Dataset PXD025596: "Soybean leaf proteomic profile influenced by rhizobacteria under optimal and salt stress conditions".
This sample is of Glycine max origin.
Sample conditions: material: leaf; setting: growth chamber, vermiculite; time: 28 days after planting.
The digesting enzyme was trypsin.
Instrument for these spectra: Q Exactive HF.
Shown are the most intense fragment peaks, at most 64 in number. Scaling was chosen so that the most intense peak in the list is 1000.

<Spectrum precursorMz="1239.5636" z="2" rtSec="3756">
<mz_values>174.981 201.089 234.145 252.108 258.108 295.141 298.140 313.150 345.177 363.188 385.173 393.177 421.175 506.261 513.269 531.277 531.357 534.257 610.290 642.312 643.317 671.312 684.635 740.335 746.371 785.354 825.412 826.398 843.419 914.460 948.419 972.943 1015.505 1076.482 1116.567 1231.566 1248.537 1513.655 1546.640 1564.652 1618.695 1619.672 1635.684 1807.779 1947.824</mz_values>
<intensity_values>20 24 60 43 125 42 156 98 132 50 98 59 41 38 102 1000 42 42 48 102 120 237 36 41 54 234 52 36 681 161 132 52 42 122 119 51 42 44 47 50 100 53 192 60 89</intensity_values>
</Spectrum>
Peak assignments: 234.15 = y2, 363.19 = y3, 531.28 = y5, 746.37 = y7, 843.42 = y8, 914.46 = y9, 1015.51 = y10, 1116.57 = y11, 1807.78 = y17, 972.94 = y18 2+, 258.11 = b3, 421.18 = b4, 534.26 = b5, 671.31 = b6, 785.35 = b7, 948.42 = b8, 1076.48 = b9, 1248.54 = b11, 1564.65 = b14, 1635.68 = b15, 1947.82 = b18, 345.18 = y3-H2O, 513.27 = y5-H2O, 642.31 = y6-NH3, 825.41 = y8-H2O, 826.40 = y8-NH3, 1513.66 = y15-NH3, 1546.64 = b14-H2O, 1618.70 = b15-NH3, 393.18 = a4, 506.26 = a5, 643.32 = a6, 201.09 = internal-AE, 252.11 = internal-HN, 295.14 = internal-PSQ-H2O, 298.14 = internal-PAE, 313.15 = internal-PSQ, 385.17 = internal-PAES
Peptide matches:
#1 AADYLHNYQGDNTTAPSQPAESK	0.99
Modified residues: none
Elemental formula: C105H156N30O40
Error: +1.3 ppm
Bond coverage: 16 of 22
Protein match: Nodulin-related protein 1 (LOC100813859, C6TMA8)
Organism: Glycine max
Residues the ladder does not order: A1-D3, G10-D11, S17-Q18, P19-A20, S22-K23